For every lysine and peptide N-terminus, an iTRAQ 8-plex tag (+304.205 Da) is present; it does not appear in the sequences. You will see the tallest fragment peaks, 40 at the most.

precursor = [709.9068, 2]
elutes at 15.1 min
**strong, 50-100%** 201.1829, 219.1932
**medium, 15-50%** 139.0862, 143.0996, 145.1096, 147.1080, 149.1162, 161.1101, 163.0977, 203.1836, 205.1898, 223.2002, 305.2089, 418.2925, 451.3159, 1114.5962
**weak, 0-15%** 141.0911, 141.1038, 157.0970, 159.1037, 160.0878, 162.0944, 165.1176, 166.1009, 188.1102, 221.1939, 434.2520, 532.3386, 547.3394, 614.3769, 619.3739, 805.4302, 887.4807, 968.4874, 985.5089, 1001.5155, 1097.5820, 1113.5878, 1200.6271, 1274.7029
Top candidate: LNSGEYK (confidence 99%)
PTMs: only the fixed ones | Formula: C49[13C]14H103N15[15N]2O19 | Monoisotopic mass: 1417.8027 Da | Share of listed intensity explained: 19% | Cleavages seen: 5 of 6 | Precursor neutral mass: 1417.799 Da | Order not fixed by the main ion series: G4-E5
What each peak is: 305.2089 = tag ion, 418.2925 = b1, 451.3159 = y1, 532.3386 = b2, 614.3769 = y2, 619.3739 = b3, 805.4302 = b5, 887.4807 = y5, 968.4874 = b6, 1001.5155 = y6

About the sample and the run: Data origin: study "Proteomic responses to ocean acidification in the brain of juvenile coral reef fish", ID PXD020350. Taxonomy: Acanthochromis polyacanthus. Sample conditions: material: whole brain; time: juvenile, 5 weeks old; extract: protein, tryptic peptides, SCX fractionated; mixed channels: control and elevated CO2 (short-term, long-term, inter-generational) for sensitive and tolerant parental phenotypes. Protein cleavage by trypsin. Which instrument? Q Exactive HF.